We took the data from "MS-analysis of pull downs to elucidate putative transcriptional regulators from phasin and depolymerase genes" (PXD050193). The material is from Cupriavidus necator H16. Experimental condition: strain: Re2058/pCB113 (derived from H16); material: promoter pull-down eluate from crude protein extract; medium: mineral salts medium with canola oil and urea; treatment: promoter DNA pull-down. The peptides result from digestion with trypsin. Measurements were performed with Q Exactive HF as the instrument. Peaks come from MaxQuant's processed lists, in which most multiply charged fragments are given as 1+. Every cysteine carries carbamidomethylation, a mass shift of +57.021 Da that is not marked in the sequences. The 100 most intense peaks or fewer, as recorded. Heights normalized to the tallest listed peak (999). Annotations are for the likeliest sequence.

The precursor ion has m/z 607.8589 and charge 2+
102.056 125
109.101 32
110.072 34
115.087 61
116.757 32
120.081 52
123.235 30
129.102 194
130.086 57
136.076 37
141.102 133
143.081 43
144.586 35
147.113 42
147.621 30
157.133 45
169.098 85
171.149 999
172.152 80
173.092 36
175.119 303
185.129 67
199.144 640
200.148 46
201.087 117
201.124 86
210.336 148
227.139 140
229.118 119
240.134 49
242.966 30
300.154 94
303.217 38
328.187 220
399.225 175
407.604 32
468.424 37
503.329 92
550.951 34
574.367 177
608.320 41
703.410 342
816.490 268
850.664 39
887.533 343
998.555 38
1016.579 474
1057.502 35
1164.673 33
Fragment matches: y1 +R at 175.119; y2 +K at 303.217; y4 +SL at 503.329; y5 +A at 574.367; y6 +E at 703.410; y7 +I at 816.490; y8 +A at 887.533; y9 +E at 1016.579; b2 +VV at 199.144; b3 +E at 328.187; b4 +A at 399.225; y9-H2O at 998.555; a2 at 171.149; internal AI-CO at 157.133; internal EA-CO at 173.092; internal AI at 185.129; internal EA at 201.087; internal SL at 201.124; internal VE at 229.118; internal VEA at 300.154; imm E at 102.056; a2 M+1 at 172.152; b2 M+1 at 200.148
Ranking:
1. VVEAIEASLKR - 0.99
PTMs: none | Elemental formula: C53H95N15O17 | Monoisotopic mass: 1213.7030 Da | Precursor mass error: +0.2 ppm | Bonds covered: 8 of 10 | Protein match: UvrABC system protein A (uvrA2, Q0K0W6) | Location: 219-229 | Protein's organism: Cupriavidus necator | Precursor neutral mass: 1213.703 Da | Order not shown by the fragments: S8-L9